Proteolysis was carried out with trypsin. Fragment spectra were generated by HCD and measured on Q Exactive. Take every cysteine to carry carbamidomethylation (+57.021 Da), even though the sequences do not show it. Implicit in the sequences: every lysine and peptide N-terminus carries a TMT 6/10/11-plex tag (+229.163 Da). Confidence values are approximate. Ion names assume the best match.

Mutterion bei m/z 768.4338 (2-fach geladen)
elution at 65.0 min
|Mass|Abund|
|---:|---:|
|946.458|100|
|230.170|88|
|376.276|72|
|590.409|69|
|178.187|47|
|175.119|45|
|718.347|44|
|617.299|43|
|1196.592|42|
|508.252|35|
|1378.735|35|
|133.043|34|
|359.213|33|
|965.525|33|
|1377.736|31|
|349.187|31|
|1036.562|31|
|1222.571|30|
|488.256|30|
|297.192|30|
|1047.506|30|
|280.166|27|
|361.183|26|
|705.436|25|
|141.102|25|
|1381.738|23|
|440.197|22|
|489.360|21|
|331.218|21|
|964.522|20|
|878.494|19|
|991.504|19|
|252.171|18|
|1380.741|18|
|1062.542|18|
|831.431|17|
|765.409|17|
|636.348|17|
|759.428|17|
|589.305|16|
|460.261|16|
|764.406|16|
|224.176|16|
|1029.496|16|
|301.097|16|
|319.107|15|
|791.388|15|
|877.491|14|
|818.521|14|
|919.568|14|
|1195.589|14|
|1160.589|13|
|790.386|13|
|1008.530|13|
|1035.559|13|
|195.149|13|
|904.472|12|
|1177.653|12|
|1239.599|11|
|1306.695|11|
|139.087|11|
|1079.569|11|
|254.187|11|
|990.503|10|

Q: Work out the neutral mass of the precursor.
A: From (m/z − 1.00728) × 2 we get 1534.853 Da.

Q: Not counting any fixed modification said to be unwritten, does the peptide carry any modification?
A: The answer is no.

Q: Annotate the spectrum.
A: 376.276 is y1 | 489.360 is y2 | 590.409 is y3 | 705.436 is y4 | 818.521 is y5 | 919.568 is y6 | 1177.653 is y8 | 359.213 is b1 | 488.256 is b2 | 617.299 is b3 | 718.347 is b4 | 831.431 is b5 | 946.458 is b6 | 1047.506 is b7 | 1160.589 is b8 | 1029.496 is b7-H2O | 331.218 is a1 | 460.261 is a2 | 589.305 is a3 | 759.428 is p-H2O(2+) | 230.170 is tag ion

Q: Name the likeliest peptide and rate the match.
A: EEETLDTIK (99%)

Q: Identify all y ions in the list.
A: y1, y2, y3, y4, y5, y6 and y8.

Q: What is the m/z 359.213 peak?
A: The peak at m/z 359.213 is assigned to b1, which represents the first residue (E), charge 1+.

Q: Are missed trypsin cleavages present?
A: Zero missed sites.

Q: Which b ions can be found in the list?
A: b1, b2, b3, b4, b5, b6, b7 and b8.